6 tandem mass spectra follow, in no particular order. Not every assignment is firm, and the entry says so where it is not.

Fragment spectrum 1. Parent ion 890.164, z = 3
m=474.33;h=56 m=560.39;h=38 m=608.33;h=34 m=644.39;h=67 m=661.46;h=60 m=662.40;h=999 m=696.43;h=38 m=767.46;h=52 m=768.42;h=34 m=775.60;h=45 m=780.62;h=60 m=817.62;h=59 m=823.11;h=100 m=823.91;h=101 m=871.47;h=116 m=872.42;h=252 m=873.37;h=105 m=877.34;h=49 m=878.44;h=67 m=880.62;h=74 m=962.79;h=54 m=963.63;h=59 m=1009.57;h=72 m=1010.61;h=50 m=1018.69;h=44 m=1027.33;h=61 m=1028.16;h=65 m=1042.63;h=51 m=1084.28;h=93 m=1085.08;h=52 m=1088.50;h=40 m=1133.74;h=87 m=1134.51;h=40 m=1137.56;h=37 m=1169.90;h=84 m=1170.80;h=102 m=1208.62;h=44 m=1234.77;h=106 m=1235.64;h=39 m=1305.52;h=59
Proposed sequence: SLEGDLEDLK[Label:2H(4)]DQIAQLEASLAAAK[Label:2H(4)]K[Label:2H(4)]
Match confidence: 0.90
Calculated mass: 2667.4720 Da | Explained intensity: 20% | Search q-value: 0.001 | Precursor neutral mass: 2667.470 Da
Peak assignments: 661.46 -> y13(2+) | 696.43 -> y7 | 767.46 -> y8 | 823.91 -> y23(3+) | 1009.57 -> y10 | 1010.61 -> y10 iso1 | 1084.28 -> y20(2+) | 1137.56 -> y11 | 1169.90 -> y22(2+) | 1208.62 -> y12 | 1234.77 -> y23(2+)

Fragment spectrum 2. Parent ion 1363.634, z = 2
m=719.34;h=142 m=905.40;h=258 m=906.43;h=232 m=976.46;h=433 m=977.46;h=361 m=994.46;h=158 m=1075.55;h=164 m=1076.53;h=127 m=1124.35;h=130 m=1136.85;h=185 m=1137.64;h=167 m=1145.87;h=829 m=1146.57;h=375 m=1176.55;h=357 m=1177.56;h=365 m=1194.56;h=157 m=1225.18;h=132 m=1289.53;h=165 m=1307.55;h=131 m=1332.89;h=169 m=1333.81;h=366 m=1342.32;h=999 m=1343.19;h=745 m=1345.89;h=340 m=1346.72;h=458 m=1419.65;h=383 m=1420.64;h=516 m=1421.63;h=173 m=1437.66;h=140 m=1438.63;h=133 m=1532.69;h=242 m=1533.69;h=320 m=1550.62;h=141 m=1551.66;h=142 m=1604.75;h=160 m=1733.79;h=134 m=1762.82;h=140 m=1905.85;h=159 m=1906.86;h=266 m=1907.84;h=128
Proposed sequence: ADSHKEQAPKPSEQKDSEQGSGQSK[Carbamyl]
Match confidence: 0.35
Not ruled out: VPSSLDIFTAYNETLQC[Carbamidomethyl]SHEC[Carbamidomethyl]VR [0.20]
Precursor neutral mass: 2725.253 Da
Peak assignments, taking the likeliest candidate: 1075.55 -> b10-NH3 | 1076.53 -> b10-NH3 iso1 | 1176.55 -> y11-NH3 | 1533.69 -> b14 | 1762.82 -> y16

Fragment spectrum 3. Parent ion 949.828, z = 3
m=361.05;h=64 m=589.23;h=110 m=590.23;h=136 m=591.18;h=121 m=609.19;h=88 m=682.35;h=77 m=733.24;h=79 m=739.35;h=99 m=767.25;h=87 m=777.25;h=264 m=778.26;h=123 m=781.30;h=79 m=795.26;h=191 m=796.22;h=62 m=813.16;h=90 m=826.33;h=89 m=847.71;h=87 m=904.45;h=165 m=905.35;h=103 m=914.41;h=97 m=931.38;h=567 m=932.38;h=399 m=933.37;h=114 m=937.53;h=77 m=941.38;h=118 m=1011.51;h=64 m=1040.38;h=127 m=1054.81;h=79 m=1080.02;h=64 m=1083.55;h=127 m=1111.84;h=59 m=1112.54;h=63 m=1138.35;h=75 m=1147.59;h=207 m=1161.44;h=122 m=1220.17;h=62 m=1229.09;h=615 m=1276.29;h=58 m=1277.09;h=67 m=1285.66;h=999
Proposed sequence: AQEIAMQNR[Label:13C(6)]LPC[Carbamidomethyl]IYLVDSGGAYLPR[Label:13C(6)]
Match confidence: 0.99
Calculated mass: 2846.4610 Da | Explained intensity: 52% | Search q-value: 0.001 | Precursor neutral mass: 2846.462 Da
Peak assignments: 682.35 -> y6 | 739.35 -> y7 | 795.26 -> y14(2+) | 826.33 -> y8 | 847.71 -> b14(2+) | 904.45 -> b15(2+) | 941.38 -> y9 | 1011.51 -> b17(2+) | 1040.38 -> y10 | 1054.81 -> b18(2+) | 1083.55 -> b19(2+) | 1112.54 -> b20(2+) | 1147.59 -> b21(2+) | 1161.44 -> b10 | 1220.17 -> b22-H2O(2+) | 1229.09 -> b22(2+) | 1285.66 -> b23(2+)

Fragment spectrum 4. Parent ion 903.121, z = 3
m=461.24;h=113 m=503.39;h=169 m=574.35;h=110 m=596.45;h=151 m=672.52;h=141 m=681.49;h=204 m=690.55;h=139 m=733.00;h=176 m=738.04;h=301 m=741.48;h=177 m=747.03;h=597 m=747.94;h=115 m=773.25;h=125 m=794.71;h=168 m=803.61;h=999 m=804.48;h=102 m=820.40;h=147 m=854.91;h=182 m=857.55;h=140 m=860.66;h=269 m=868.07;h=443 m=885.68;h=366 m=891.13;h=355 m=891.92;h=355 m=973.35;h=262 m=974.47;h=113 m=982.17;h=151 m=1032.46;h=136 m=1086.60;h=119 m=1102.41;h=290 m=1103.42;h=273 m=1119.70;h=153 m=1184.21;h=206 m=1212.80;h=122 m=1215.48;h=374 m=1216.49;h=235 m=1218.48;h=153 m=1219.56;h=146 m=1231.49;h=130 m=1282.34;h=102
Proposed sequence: LRHEFHK[Carbamidomethyl]WSTIIENNFQEGHK
Match confidence: 0.60
Not ruled out: LRHEFH[Carbamidomethyl]KWSTIIENNFQEGHK [0.20]; LRH[Carbamidomethyl]EFHKWSTIIENNFQEGHK [0.05]
These differ only in where the modification sits.
Precursor neutral mass: 2706.341 Da
Peak assignments, taking the likeliest candidate: 503.39 -> b7(2+) | 596.45 -> b8(2+) | 681.49 -> b10-H2O(2+) | 690.55 -> b10(2+) | 738.04 -> b11-H2O(2+) | 747.03 -> b11(2+) | 803.61 -> b12(2+) | 820.40 -> b6 | 868.07 -> b13(2+) | 973.35 -> y8 | 974.47 -> y8 iso1 | 982.17 -> b15(2+) | 1086.60 -> y17(2+) | 1102.41 -> y9 | 1119.70 -> b17(2+) | 1184.21 -> b18(2+) | 1212.80 -> b19(2+) | 1215.48 -> y10 | 1216.49 -> y10 iso1

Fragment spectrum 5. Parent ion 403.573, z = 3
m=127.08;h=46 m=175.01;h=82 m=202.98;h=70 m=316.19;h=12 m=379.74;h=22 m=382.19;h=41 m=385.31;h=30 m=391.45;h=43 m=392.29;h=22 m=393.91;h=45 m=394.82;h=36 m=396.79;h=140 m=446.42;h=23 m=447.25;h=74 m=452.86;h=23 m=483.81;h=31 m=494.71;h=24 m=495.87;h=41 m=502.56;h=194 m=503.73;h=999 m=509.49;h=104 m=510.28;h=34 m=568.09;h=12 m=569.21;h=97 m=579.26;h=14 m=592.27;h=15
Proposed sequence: AMLSTGFK[Label:13C(6)15N(2)]IPK[Label:13C(6)15N(2)]
Match confidence: 0.70
Precursor neutral mass: 1207.697 Da
Peak assignments: 175.01 -> a2 | 202.98 -> b2 | 316.19 -> b3 | 385.31 -> b4-H2O | 447.25 -> y8(2+) | 503.73 -> y9(2+) | 569.21 -> y10(2+)

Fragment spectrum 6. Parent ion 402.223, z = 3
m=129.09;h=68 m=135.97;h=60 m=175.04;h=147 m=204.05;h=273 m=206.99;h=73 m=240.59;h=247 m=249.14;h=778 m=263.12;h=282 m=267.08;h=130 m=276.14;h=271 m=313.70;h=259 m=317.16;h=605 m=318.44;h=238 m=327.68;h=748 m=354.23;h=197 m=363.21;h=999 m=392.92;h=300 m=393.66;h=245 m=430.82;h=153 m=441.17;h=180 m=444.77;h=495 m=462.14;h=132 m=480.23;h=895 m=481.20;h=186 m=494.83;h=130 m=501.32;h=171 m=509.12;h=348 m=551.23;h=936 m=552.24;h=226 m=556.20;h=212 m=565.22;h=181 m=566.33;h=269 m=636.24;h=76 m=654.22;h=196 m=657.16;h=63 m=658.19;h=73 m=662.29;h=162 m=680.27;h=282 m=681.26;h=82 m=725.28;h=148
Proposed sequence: NYSDAEIK[Label:2H(4)]VR[Label:13C(6)]
Match confidence: 0.45
Precursor neutral mass: 1203.647 Da
Peak assignments: 135.97 -> imm. Y | 206.99 -> y3(2+) | 263.12 -> y2-NH3 or y4(2+) | 267.08 -> b5-H2O(2+) | 276.14 -> b5(2+) | 327.68 -> y5(2+) | 363.21 -> y6(2+) | 462.14 -> b4-H2O | 480.23 -> b4 | 481.20 -> b4 iso1 | 551.23 -> b5 | 552.24 -> b5 iso1 | 662.29 -> b6-H2O | 680.27 -> b6 | 681.26 -> b6 iso1

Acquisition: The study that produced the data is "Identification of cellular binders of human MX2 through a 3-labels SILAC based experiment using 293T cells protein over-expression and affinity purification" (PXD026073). Organism: Homo sapiens. SILAC-labelled 293T cells transfected with tagged constructs; streptavidin affinity purification; pooled samples on SDS-PAGE, in-gel trypsin digestion; nanoLC C18 reversed phase, Orbitrap Velos Pro, data-dependent Top20 CID. Protease for the digest: trypsin. For these measurements the instrument was LTQ Orbitrap Velos. MS2 resolution: low (0.5 m/z tolerance).